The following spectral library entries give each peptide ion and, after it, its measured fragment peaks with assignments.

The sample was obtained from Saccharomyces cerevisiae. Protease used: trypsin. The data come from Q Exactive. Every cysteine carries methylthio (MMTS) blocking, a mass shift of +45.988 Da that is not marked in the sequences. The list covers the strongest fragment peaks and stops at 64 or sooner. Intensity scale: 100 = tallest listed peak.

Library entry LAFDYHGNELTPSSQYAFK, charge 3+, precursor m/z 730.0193
157.133	30	a2
158.963	18	?
169.133	29	?
173.128	31	?
185.128	13	b2
187.108	44	?
187.144	9	?
197.128	9	?
201.123	28	?
216.098	9	?
217.082	12	?
217.136	24	?
226.118	9	?
228.134	12	?
233.131	68	?
239.113	22	?
240.096	26	?
242.149	20	?
244.166	28	?
257.124	12	?
261.125	25	?
277.118	8	?
294.180	8	y2
301.185	9	?
326.143	7	?
332.161	19	?
345.211	11	?
357.176	7	internal NEL
371.193	10	?
376.185	12	?
390.198	44	?
398.239	41	?
424.219	23	?
464.231	11	y8^2
485.244	7	?
503.280	41	?
528.282	8	y4
616.365	44	?
634.279	12	internal PSSQYA
643.318	9	?
715.440	10	?
745.889	8	?
747.344	9	b6
804.369	26	b7
829.472	32	?
830.401	8	y7
831.413	12	?
863.328	10	?
900.516	36	?
903.444	25	?
905.450	8	?
927.455	100	y8
957.494	7	?
974.512	23	?
1028.527	23	?
1031.490	21	?
1045.551	30	?
1047.445	35	b9
1132.581	50	?
1159.551	8	?
1160.533	12	b10
1198.631	11	?
1252.635	9	?
1284.688	9	?
Conf.: 99%

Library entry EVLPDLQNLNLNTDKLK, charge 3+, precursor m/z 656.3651
136.075	26	?
147.113	14	y1
155.081	4	?
159.091	3	?
173.128	4	?
175.119	13	?
183.112	32	?
183.148	15	internal LP-CO
185.092	12	internal PD-CO
185.165	3	?
199.180	10	?
200.139	4	internal NL-CO
201.123	100	a2
207.113	4	?
211.108	17	b2-H2O
211.143	13	internal LP
213.087	38	internal PD
215.138	4	?
227.102	4	?
227.175	4	?
228.133	4	internal NL
229.118	60	b2
260.197	10	y2
298.140	4	?
316.149	4	?
324.190	3	b3-H2O
326.170	27	internal LPD
342.203	4	b3
343.198	7	?
388.290	15	y3
454.230	18	internal PDLQ
459.216	3	internal NTDK
503.320	4	y4
523.243	4	?
551.246	12	?
568.266	15	?
572.299	4	?
604.363	12	y5
681.358	13	internal PDLQNL
701.383	4	y6-NH3
707.403	8	y12^2
718.407	25	y6
735.374	9	?
736.373	10	?
765.415	3	?
778.369	6	?
795.400	8	?
799.426	4	?
804.926	8	y14-NH3^2
813.445	28	y14^2
831.492	18	y7
849.483	13	?
869.991	4	y15^2
899.438	13	?
908.485	4	?
928.511	11	y8-NH3
933.448	9	?
945.533	29	y8
971.429	3	?
1058.623	15	y9
1155.628	4	y10-NH3
1172.663	24	y10
1283.684	8	y11-NH3
1301.722	3	?
Conf.: 99%

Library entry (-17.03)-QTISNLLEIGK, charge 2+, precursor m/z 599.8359
84.045	6	a1
84.081	10	imm K-NH3
86.096	100	imm L/I
97.485	9	?
110.071	5	?
120.080	64	?
129.102	16	y1-H2O
141.102	5	?
147.112	6	y1
157.132	22	?
167.092	6	?
195.087	14	?
199.179	16	?
204.133	23	y2
211.142	6	?
227.173	6	?
244.164	7	?
280.164	5	?
317.217	14	y3
324.226	15	?
329.180	5	?
384.220	7	?
448.220	25	?
489.274	5	?
549.268	5	?
559.340	9	y5
640.326	8	b6
672.419	5	y6
751.424	6	?
786.471	5	y7
850.807	5	?
867.440	5	?
873.500	7	y8
889.454	5	?
1004.472	24	?
Conf.: 99%

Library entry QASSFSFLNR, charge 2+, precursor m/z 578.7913
84.045	7	imm Q-NH3
84.081	13	?
86.097	100	imm L/I
87.056	2	imm N
89.060	2	?
101.071	6	a1
102.055	3	?
110.071	10	?
115.087	2	?
120.081	44	imm F
129.066	3	?
129.102	20	?
130.086	8	?
133.060	2	?
136.075	10	?
143.118	2	?
147.112	14	?
154.097	9	?
155.081	4	?
157.097	3	?
158.965	2	?
172.108	7	a2
175.071	2	internal SS
175.119	18	y1
182.092	6	b2-H2O
183.076	2	b2-NH3
185.164	2	?
187.108	2	?
187.144	3	?
199.162	2	?
199.180	67	?
204.134	7	?
227.102	2	?
227.175	18	?
233.164	4	internal FL-CO
261.158	2	internal FL
269.077	3	?
269.125	2	b3-H2O
289.161	2	y2
304.163	3	?
315.165	2	?
321.118	3	?
322.083	2	?
333.177	8	?
341.181	2	?
402.245	3	y3
549.316	6	y4
569.784	6	prec-H2O^2
601.400	2	?
633.283	10	?
636.347	18	y5
669.339	3	?
740.381	7	?
782.279	16	?
783.411	7	y6
787.478	3	?
829.452	3	?
853.462	3	?
870.437	7	y7
900.494	3	?
929.346	33	?
929.530	3	?
957.479	12	y8
958.470	6	?
Conf.: 99%

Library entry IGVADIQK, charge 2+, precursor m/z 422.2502
60.045	1	?
60.056	2	?
66.291	2	?
69.070	4	?
70.066	12	?
72.081	26	imm V
74.061	3	?
84.045	6	imm Q-NH3
84.081	16	imm K-NH3
86.097	100	imm L/I
88.040	4	imm D
101.071	5	imm Q
102.055	3	?
110.071	5	?
120.081	11	?
129.066	1	?
129.102	22	y1-H2O
130.086	11	y1-NH3
136.075	10	?
141.102	3	?
143.118	5	a2
144.065	1	?
147.112	19	y1
158.092	2	?
171.076	3	?
171.112	7	b2
173.128	4	?
175.118	9	?
187.107	5	?
189.087	1	?
197.128	7	?
201.123	37	internal DI-CO
215.138	4	?
229.118	6	internal DI
242.113	2	?
242.149	2	internal IQ
242.187	2	a3
257.160	2	y2-H2O
258.144	4	y2-NH3
260.196	6	?
272.171	9	?
275.171	4	y2
343.161	1	internal GVAD
375.223	1	?
388.253	3	y3
416.261	3	?
470.272	4	?
489.242	1	?
500.200	1	?
503.277	2	y4
504.267	4	?
545.302	4	?
555.359	3	?
574.317	7	y5
583.355	9	?
602.318	3	?
603.332	6	?
616.339	20	?
645.429	1	?
668.441	3	?
673.382	3	y6
696.439	3	?
730.405	10	y7
731.398	7	?
Conf.: 99%